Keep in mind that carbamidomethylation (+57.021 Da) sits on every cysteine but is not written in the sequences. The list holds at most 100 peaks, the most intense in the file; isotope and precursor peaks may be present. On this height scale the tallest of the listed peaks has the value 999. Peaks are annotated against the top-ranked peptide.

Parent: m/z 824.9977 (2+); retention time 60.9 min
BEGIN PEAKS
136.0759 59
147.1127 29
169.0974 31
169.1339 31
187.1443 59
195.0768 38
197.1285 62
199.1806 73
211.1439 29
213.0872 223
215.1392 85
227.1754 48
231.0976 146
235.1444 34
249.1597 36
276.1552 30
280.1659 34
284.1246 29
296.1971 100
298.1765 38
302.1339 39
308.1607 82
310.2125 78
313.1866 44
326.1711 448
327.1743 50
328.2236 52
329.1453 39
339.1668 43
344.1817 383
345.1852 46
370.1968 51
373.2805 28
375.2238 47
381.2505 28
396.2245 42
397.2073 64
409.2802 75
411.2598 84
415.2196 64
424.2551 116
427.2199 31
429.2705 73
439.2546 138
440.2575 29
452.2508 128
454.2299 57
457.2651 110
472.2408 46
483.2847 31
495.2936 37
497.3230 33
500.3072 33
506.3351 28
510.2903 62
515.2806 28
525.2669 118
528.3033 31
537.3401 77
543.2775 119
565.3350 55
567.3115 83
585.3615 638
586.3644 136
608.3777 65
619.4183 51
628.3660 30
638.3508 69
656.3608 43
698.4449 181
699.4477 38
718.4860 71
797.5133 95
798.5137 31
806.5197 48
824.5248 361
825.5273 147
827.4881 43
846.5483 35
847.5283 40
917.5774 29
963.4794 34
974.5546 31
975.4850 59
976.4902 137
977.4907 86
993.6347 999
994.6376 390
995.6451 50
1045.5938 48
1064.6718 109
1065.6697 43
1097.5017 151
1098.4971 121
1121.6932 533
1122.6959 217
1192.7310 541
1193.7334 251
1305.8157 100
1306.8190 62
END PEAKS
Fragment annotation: 147.1127 = y1; 276.1552 = y2; 375.2238 = y3; 585.3615 = y5; 698.4449 = y6; 797.5133 = y7; 993.6347 = y9; 497.3230 = y9^2+; 1064.6718 = y10; 1121.6932 = y11; 1192.7310 = y12; 1305.8157 = y13; 231.0976 = b2; 344.1817 = b3; 457.2651 = b4; 528.3033 = b5; 656.3608 = b7; 213.0872 = b2-H2O; 326.1711 = b3-H2O; 439.2546 = b4-H2O; 510.2903 = b5-H2O; 567.3115 = b6-H2O; 638.3508 = b7-H2O; 429.2705 = a4; 500.3072 = a5; 628.3660 = a7; 169.0974 = AP internal; 169.1339 = PV-CO internal; 187.1443 = TL-CO internal; 197.1285 = PV internal; 199.1806 = LI-CO internal; 211.1439 = LP internal; 215.1392 = TL internal; 227.1754 = LI internal; 296.1971 = PVV internal; 310.2125 = VLP internal; 313.1866 = IAGA internal; 328.2236 = TLI internal; 409.2802 = PVVL internal; 506.3351 = PVVLP internal; 619.4183 = PVVLPL internal; 327.1743 = b3-H2O iso1; 345.1852 = b3 iso1; 440.2575 = b4-H2O iso1; 586.3644 = y5 iso1; 699.4477 = y6 iso1; 798.5137 = y7 iso1; 994.6376 = y9 iso1; 995.6451 = y9 iso2; 1065.6697 = y10 iso1; 1122.6959 = y11 iso1; 1193.7334 = y12 iso1; 1306.8190 = y13 iso1
Shortlist:
1) ETLIAGAPVVLPLVEK (confidence 99%)
Modifications: none
Monoisotopic mass: 1647.9811 Da
Bonds covered: 12 of 15
From protein: 1-deoxy-D-xylulose 5-phosphate reductoisomerase (dxr, Q55663)
Order not fixed by the main ion series: E1-T2, P8-V9, P12-L13

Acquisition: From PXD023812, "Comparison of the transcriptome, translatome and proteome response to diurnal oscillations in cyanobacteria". The material is from Synechocystis sp. PCC 6803 substr. GT-I. Sample details: strain: PCC 6803 substrain GT-I; material: cells; medium: BG-11; setting: turbidostat photobioreactor, artificial day-night light regime, 7% CO2. The enzyme used for digestion was trypsin. The spectra come from Q Exactive HF, and fragmentation was by HCD.